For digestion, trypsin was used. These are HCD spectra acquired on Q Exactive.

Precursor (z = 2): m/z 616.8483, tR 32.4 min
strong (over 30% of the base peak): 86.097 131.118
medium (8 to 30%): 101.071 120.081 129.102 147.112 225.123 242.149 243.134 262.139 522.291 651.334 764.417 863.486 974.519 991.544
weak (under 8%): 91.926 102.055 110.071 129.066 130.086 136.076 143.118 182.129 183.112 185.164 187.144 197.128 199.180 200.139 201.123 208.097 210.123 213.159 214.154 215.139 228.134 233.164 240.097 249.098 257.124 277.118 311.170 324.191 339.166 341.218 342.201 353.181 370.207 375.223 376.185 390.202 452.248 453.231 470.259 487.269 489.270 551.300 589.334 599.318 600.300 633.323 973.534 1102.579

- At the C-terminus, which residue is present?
  K, that is, lysine.

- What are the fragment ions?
  147.112: y1 +K, 262.139: y2 +D, 375.223: y3 +I, 522.291: y4 +F, 651.334: y5 +E, 764.417: y6 +L, 863.486: y7 +V, 991.544: y8 +Q, 242.149: b2 +LQ, 370.207: b3 +Q, 129.102: y1-H2O, 130.086: y1-NH3, 633.323: y5-H2O, 973.534: y8-H2O, 974.519: y8-NH3, 487.269: y8-H2O²⁺, 1102.579: y9-NH3, 551.300: y9-H2O²⁺, 225.123: b2-NH3, 353.181: b3-NH3, 452.248: b4-NH3, 214.154: a2, 185.164: int. VL-CO, 200.139: int. QV-CO, 213.159: int. VL, 215.139: int. LE-CO, 228.134: int. QV, 243.134: int. LE, 257.124: int. QQ, 277.118: int. EF, 324.191: int. VLE-H2O, 341.218: int. QVL, 342.201: int. VLE, 376.185: int. FID, 390.202: int. LEF, 470.259: int. QVLE, 489.270: int. VLEF, 86.097: immonium L/I, 101.071: immonium Q, 102.055: immonium E, 120.081: immonium F

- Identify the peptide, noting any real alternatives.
  LQQVLEFIDK
How sure: very strong

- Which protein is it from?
  Probable butyrate kinase (buk, B5Y8N0, Coprothermobacter proteolyticus), residues 59 to 68.

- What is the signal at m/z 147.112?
  That peak, m/z 147.112, is y1: the last residue (K), charge 1+.

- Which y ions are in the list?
  y1, y2, y3, y4, y5, y6, y7 and y8.